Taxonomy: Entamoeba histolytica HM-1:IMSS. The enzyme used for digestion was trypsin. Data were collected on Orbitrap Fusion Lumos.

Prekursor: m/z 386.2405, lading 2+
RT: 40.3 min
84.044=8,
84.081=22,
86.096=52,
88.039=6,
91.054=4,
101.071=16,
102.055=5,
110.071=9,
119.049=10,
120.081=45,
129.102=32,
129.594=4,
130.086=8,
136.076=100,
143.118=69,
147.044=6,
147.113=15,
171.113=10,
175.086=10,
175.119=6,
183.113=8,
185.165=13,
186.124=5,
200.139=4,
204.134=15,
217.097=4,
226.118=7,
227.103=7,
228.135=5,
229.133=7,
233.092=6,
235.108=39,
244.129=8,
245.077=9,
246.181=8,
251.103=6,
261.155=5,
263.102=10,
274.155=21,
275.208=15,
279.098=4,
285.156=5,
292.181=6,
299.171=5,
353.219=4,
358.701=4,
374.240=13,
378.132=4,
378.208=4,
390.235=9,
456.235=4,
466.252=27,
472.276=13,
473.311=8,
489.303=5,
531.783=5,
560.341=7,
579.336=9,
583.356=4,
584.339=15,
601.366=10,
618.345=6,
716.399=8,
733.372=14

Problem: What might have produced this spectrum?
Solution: GIQVGIGK
Confidence: 99%
Close rivals: -

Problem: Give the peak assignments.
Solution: 147.113 (y1), 204.134 (y2), 374.240 (y4), 473.311 (y5), 601.366 (y6), 171.113 (b2), 299.171 (b3), 129.102 (y1-H2O), 130.086 (y1-NH3), 186.124 (y2-H2O), 584.339 (y6-NH3), 143.118 (a2), 228.135 (int GIG), 285.156 (int QVG), 84.044 (Q-NH3 immonium), 84.081 (K-NH3 immonium), 86.096 (L/I immonium), 101.071 (Q immonium)
Likely co-fragmented peptide: YDFDEVDKK, 3+, precursor 386.85. Ions: 275.208 (y2), 279.098 (b2), 390.235 (y3), 489.303 (y4), 618.345 (y5), 733.372 (y6)